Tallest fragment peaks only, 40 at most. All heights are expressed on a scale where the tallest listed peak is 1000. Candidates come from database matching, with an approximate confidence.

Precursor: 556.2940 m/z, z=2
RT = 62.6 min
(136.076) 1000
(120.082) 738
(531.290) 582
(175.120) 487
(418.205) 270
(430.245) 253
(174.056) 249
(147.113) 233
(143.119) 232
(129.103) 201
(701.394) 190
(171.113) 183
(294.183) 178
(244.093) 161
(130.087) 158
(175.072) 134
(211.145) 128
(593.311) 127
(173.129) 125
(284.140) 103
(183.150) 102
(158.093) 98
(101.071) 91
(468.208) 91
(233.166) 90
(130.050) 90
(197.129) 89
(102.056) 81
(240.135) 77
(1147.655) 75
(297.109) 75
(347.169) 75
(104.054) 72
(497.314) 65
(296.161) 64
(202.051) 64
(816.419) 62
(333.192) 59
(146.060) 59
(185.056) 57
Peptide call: (pyro)-QLADGILAGDR, 0.99
Formula: C47H78N14O17 | Monoisotopic mass: 1110.5669 Da | Intensity explained: 31% | Backbone bonds with an ion: 7 of 10 | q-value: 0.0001 | From protein: UvrABC system protein B (uvrB, A0AA87NSV6) | Observed mass: 1110.573 Da | Order not shown by the fragments: Q1-A3, G9-D10
Labelled peaks:
175.12 → y1
347.17 → y3
418.21 → y4
531.29 → y5
701.39 → y7
816.42 → y8
296.16 → b3
468.21 → b5
158.09 → y1-NH3
197.13 → a2
244.09 → int(ADG)
101.07 → Imm-Q

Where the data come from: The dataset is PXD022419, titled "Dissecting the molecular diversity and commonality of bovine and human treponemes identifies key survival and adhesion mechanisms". The sample: organism: Treponema sp. T19; material: cell pellet. The proteins had been digested by trypsin. These spectra were measured on Q Exactive.